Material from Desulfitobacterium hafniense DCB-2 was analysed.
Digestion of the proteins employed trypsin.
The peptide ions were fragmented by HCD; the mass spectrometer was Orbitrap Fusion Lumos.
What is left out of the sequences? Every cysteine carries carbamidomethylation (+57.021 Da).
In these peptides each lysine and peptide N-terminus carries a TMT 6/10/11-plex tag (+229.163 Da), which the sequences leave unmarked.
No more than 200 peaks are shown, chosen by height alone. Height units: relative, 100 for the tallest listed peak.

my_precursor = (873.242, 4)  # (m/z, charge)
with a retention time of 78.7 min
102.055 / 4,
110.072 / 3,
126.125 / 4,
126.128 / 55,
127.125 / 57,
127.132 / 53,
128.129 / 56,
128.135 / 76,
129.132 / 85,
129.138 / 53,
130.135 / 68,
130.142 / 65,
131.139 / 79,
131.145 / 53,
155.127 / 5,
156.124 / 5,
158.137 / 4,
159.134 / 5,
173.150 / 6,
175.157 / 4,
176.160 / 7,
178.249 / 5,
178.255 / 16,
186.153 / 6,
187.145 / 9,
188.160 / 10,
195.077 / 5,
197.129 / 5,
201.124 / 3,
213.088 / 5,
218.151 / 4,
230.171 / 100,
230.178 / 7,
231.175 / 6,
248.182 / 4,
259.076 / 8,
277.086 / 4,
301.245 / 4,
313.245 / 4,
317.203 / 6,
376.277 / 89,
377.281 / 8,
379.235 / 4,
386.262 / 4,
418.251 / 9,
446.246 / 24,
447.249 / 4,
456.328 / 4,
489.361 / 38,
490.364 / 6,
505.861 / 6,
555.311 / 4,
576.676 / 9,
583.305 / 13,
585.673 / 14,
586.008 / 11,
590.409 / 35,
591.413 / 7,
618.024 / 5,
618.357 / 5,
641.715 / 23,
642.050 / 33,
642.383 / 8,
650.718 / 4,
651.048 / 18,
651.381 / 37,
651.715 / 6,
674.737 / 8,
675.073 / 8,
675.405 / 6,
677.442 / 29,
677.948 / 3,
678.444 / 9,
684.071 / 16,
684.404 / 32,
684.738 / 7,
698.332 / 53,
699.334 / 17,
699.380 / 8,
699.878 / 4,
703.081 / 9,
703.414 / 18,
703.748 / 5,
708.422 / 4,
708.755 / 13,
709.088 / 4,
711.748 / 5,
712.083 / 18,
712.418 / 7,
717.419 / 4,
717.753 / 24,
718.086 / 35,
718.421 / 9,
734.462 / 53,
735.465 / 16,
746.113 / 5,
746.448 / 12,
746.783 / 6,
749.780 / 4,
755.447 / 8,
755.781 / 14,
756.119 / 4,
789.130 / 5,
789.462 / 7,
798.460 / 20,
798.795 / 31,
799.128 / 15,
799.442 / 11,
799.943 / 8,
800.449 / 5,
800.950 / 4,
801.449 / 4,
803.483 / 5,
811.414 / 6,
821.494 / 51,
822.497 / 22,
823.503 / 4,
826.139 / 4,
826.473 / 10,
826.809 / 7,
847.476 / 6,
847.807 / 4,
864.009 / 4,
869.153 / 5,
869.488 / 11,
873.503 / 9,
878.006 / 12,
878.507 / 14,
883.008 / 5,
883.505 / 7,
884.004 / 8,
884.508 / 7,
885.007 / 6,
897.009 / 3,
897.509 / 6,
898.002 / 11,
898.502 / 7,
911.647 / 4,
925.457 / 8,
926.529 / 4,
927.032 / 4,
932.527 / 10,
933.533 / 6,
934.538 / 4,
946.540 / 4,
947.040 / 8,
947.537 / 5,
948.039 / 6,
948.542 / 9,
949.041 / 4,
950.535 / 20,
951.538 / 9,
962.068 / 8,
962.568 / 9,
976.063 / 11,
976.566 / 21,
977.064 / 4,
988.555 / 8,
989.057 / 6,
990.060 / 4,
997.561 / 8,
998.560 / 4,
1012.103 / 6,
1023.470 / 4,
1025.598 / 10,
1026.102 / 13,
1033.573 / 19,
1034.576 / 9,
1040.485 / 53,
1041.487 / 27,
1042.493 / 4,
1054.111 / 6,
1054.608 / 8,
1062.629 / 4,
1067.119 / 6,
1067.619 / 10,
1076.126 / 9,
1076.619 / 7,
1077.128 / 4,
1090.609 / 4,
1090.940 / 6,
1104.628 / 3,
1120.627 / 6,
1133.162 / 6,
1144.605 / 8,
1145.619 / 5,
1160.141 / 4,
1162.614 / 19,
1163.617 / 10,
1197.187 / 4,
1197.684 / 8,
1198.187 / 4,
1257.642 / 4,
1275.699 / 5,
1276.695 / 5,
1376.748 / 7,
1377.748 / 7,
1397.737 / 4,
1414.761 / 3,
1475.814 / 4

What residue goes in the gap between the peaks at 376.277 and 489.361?
With a residue mass of 113.084, leucine or isoleucine (L/I) matches the gap of 113.084.

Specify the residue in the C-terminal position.
K, lysine.

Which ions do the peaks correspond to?
mz,ion
376.28,y1 +K
489.36,y2 +I
590.41,y3 +T
677.44,y4 +S
734.46,y5 +G
821.49,y6 +S
950.54,y7 +E
317.20,b1 +S
446.25,b2 +E
583.31,b3 +H
698.33,b4 +D
811.41,b5 +L
925.46,b6 +N
1040.49,b7 +D
1397.74,b8 +K
699.38,b8²⁺
878.01,b9²⁺ +K
585.67,b9³⁺
926.53,b10²⁺ +P
618.02,b10³⁺
976.06,b11²⁺ +V
651.05,b11³⁺
1025.60,b12²⁺ +V
684.07,b12³⁺
1076.13,b13²⁺ +T
717.75,b13³⁺
755.45,b14³⁺ +I
1197.19,b15²⁺ +E
798.46,b15³⁺
847.48,b16³⁺ +M(+15.99)
803.48,y6-H2O
932.53,y7-H2O
1033.57,y8-CH4SO
1162.61,y9-CH4SO
1275.70,y10-CH4SO
1376.75,y11-CH4SO
1475.81,y12-CH4SO
1023.47,b7-NH3
869.49,b9-NH3²⁺
1067.12,b13-H2O²⁺
1067.62,b13-NH3²⁺
418.25,a2
555.31,a3
197.13,int PV
201.12,int VT
259.08,int EM(+15.99)-H2O
277.09,int EM(+15.99)
911.65,int KKPV
102.06,immonium E
110.07,immonium H
230.17,tag ion
126.13,reporter ion
126.13,reporter ion
127.13,reporter ion
127.13,reporter ion
128.13,reporter ion
128.14,reporter ion
129.13,reporter ion
129.14,reporter ion
130.14,reporter ion
130.14,reporter ion
131.14,reporter ion
131.15,reporter ion
231.18,tag ion M+1
377.28,y1 M+1
447.25,b2 M+1
490.36,y2 M+1
586.01,b9³⁺ M+1
591.41,y3 M+1
618.36,b10³⁺ M+1
651.38,b11³⁺ M+1
651.72,b11³⁺ M+2
678.44,y4 M+1
684.40,b12³⁺ M+1
684.74,b12³⁺ M+2
699.33,b4 M+1
699.88,b8²⁺ M+1
718.09,b13³⁺ M+1
718.42,b13³⁺ M+2
735.47,y5 M+1
755.78,b14³⁺ M+1
756.12,b14³⁺ M+2
798.80,b15³⁺ M+1
799.13,b15³⁺ M+2
822.50,y6 M+1
823.50,y6 M+2
847.81,b16³⁺ M+1
878.51,b9²⁺ M+1
927.03,b10²⁺ M+1
933.53,y7-H2O M+1
934.54,y7-H2O M+2
951.54,y7 M+1
976.57,b11²⁺ M+1
977.06,b11²⁺ M+2
1026.10,b12²⁺ M+1
1034.58,y8-CH4SO M+1
1041.49,b7 M+1
1042.49,b7 M+2
1076.62,b13²⁺ M+1
1077.13,b13²⁺ M+2
1163.62,y9-CH4SO M+1
1197.68,b15²⁺ M+1
1198.19,b15²⁺ M+2
1276.70,y10-CH4SO M+1
1377.75,y11-CH4SO M+1

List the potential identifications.
SEHDLNDKKPVVTIEM(+15.99)ESGSTIK
Probability: 99%
Could also be: n/a